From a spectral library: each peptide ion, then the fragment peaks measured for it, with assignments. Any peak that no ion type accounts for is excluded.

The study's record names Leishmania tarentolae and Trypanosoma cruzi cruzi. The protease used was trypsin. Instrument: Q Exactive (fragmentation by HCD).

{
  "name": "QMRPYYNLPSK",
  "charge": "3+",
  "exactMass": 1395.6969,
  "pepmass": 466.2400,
  "ions": [[136.076, 1000, "imm Y"], [331.198, 627, "y3"], [659.297, 388, "b5-NH3"], [399.181, 314, "b3-NH3"], [147.113, 288, "y1"], [129.102, 286, "y1-H2O"], [234.145, 250, "y2"], [130.087, 241, "y1-NH3"], [936.409, 226, "b7-NH3"], [468.215, 131, "b7-H2O++"], [822.360, 111, "b6-NH3"], [558.326, 108, "y5"], [185.092, 103, "internal PS"], [703.376, 92, "y6-H2O"], [278.114, 89, "internal YN"], [444.281, 82, "y4"], [313.188, 81, "y3-H2O"], [935.414, 79, "b7-H2O"], [216.135, 75, "y2-H2O"], [167.082, 72, "internal PS-H2O"], [676.322, 71, "b5"], [1049.482, 71, "b8-NH3"], [541.299, 68, "y5-NH3"], [721.388, 65, "y6"], [157.097, 58, "y3-H2O++"], [496.232, 54, "b4-NH3"], [101.072, 42, "a1"], [460.235, 40, "p-H2O+++"], [183.149, 36, "internal LP-CO"], [953.427, 35, "b7"], [524.756, 34, "b8-H2O++"], [101.108, 31, "imm K"], [104.053, 29, "imm M"], [1048.492, 29, "b8-H2O"], [112.087, 25, "imm R-NH3"], [211.145, 24, "internal LP"], [200.141, 24, "internal NL-CO"], [228.133, 23, "internal NL"], [569.301, 23, "y9++"]]
}
Match confidence: firm, 99%